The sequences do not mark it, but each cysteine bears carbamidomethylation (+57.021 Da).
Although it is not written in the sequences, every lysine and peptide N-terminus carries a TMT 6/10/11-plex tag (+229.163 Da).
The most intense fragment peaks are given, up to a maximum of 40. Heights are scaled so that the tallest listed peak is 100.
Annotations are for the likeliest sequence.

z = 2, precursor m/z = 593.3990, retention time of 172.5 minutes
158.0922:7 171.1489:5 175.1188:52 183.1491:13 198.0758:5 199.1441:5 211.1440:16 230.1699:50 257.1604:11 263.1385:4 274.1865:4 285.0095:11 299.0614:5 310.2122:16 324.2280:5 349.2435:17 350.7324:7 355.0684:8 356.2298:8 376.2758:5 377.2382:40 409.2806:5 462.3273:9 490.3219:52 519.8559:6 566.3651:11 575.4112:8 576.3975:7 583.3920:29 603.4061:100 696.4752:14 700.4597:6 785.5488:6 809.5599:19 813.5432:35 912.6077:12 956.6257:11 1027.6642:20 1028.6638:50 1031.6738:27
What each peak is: 175.12 = y1 +R | 274.19 = y2 +V | 583.39 = y5 +PIV | 696.48 = y6 +L | 809.56 = y7 +L | 377.24 = b1 +F | 490.32 = b2 +L | 603.41 = b3 +L | 700.46 = b4 +P | 813.54 = b5 +I | 912.61 = b6 +V | 158.09 = y1-NH3 | 257.16 = y2-NH3 | 356.23 = y3-NH3 | 566.37 = y5-NH3 | 349.24 = a1 | 462.33 = a2 | 575.41 = a3 | 785.55 = a5 | 171.15 = internal VV-CO | 183.15 = internal LP-CO | 199.14 = internal VV | 211.14 = internal LP | 310.21 = internal PIV | 324.23 = internal LLP | 409.28 = internal PIVV | 230.17 = intact tag
Putative IDs: {"FLLPIVVR": 0.99}
PTMs: only the fixed ones
Elemental formula: C56[13C]4H101N12[15N]O11
Mass error: -1.1 ppm
Cleavages seen: 7 of 7
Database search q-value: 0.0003
Protein: Serine/threonine-protein phosphatase 4 regulatory subunit 1 (PPP4R1, Q8TF05)
Position in protein: 131-138
Precursor neutral mass: 1184.783 Da

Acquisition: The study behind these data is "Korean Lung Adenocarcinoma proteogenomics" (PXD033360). Sample from Homo sapiens. Proteolysis was carried out with trypsin. Acquisition: HCD on Q Exactive.